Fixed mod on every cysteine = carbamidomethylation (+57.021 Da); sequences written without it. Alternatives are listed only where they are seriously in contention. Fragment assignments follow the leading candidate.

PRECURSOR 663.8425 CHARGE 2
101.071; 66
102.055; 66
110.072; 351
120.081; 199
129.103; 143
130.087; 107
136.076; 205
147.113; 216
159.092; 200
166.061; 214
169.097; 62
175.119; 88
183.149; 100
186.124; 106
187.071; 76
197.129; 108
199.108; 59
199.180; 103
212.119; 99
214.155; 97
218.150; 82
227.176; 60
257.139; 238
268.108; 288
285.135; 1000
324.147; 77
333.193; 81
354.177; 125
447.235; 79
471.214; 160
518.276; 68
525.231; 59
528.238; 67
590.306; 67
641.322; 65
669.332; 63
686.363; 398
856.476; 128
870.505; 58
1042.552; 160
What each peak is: 285.135 [b2], 686.363 [y6], 110.072 [immonium H], 257.139 [a2], 147.113 [y1], 159.092 [immonium W], 120.081 [immonium F], 1042.552 [y9], 471.214 [b3], 129.103 [y1-H2O], 856.476 [y8], 354.177 [PAAN internal], 130.087 [y1-NH3], 333.193 [y2], 447.235 [y3], 324.147 [HW internal], 518.276 [y4], 590.306 [y10++], 528.238 [b4], 641.322 [b5], 669.332 [y6-NH3], 169.097 [PA internal]
ID: FHWGIPAANWK - high, 99%
Modifications: none
Molecular formula: C66H87N17O13
Precursor error: +2.7 ppm
Cleavages seen: 9 of 10
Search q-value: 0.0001
Precursor neutral mass: 1325.670 Da
Residues the ladder does not order: P6-A7

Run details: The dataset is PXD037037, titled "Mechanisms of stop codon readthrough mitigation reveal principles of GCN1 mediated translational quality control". The study covers Caenorhabditis elegans and Homo sapiens. Proteolysis: trypsin. MS2 spectra: HCD, acquired on Q Exactive HF.